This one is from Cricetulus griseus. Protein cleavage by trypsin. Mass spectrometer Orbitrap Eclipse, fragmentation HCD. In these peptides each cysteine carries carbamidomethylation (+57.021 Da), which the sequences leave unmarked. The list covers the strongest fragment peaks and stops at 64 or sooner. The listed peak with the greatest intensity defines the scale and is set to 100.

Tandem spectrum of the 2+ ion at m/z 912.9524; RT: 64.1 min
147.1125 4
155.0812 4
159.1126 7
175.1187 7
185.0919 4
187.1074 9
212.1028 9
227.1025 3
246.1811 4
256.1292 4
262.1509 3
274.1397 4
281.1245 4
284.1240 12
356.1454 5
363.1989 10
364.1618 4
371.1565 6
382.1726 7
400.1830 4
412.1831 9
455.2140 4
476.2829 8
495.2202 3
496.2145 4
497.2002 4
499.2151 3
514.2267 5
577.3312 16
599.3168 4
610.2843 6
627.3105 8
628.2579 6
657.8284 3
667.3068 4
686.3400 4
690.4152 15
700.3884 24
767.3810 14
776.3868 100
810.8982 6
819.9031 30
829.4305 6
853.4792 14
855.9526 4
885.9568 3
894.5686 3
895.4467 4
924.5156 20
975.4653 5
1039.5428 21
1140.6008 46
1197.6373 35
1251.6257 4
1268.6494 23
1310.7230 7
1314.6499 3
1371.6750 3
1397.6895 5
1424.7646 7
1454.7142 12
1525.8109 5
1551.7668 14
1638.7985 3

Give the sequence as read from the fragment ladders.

The precursor, m/z 912.9524 with charge state 2+, has neutral mass 1823.890 Da.

y ladder, starting at 19.018 for water plus a proton, read from the C-terminus:
y1 175.1187: +156.1009 = R
y2 262.1509: +87.0322 = S
y3 363.1989: +101.0480 = T
y4 476.2829: +113.0840 = L/I
y5 577.3312: +101.0483 = T
y6 690.4152: +113.0840 = L/I
y7 853.4792: +163.0640 = Y
y8 924.5156: +71.0364 = A
y9 1039.5428: +115.0272 = D
y10 1140.6008: +101.0580 = T
y11 1268.6494: +128.0486 = Q
y12 1397.6895: +129.0401 = E
y13 1454.7142: +57.0247 = G
y14 1551.7668: +97.0526 = P
y15 1638.7985: +87.0317 = S
From the last y ion to the whole peptide (MH+): 186.10 = a gap, perhaps W, or S + V

With a proton (1.007) as the starting point, the b ladder from the N-terminus reads:
b2 187.1074: +186.1001 = a gap, perhaps S + V
b3 274.1397: +87.0323 = S

These steps get as far as [186.1001]SPGEQTDAYLTLTSR, leaving the gaps open. Leu and Ile weigh the same, so both are written L.

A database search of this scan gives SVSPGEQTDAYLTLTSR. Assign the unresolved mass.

The gap of 186.1001 is SV, calculated 186.100.
Peptide mass: 1823.890 Da (calculated).

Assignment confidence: 0.99
Assignments: 175.1187 [y_1 +R]; 262.1509 [y_2 +S]; 363.1989 [y_3 +T]; 476.2829 [y_4 +L]; 577.3312 [y_5 +T]; 690.4152 [y_6 +L]; 853.4792 [y_7 +Y]; 924.5156 [y_8 +A]; 1039.5428 [y_9 +D]; 1140.6008 [y_10 +T]; 1268.6494 [y_11 +Q]; 1397.6895 [y_12 +E]; 1454.7142 [y_13 +G]; 1551.7668 [y_14 +P]; 776.3868 [y_14^2+]; 1638.7985 [y_15 +S]; 819.9031 [y_15^2+]; 187.1074 [b_2 +SV]; 274.1397 [b_3 +S]; 1251.6257 [y_11-NH3]; 767.3810 [y_14-H2O^2+]; 810.8982 [y_15-H2O^2+]; 256.1292 [b_3-H2O]; 667.3068 [b_7-H2O]; 159.1126 [a_2]; 155.0812 [int PG]; 185.0919 [int SP]; 284.1240 [int PGE]; 371.1565 [int SPGE]; 412.1831 [int PGEQ]; 628.2579 [int PGEQTD]
Likely co-fragmented peptide: NPSTNLGPTLEPEEVVK (2+), giving 147.1125 [y_1]; 212.1028 [b_2]; 246.1811 [y_2]; 400.1830 [b_4]; 514.2267 [b_5]; 627.3105 [b_6]; 700.3884 [y_6]; 829.4305 [y_7]; 1197.6373 [y_11]; 1310.7230 [y_12]; 1424.7646 [y_13]; 1525.8109 [y_14]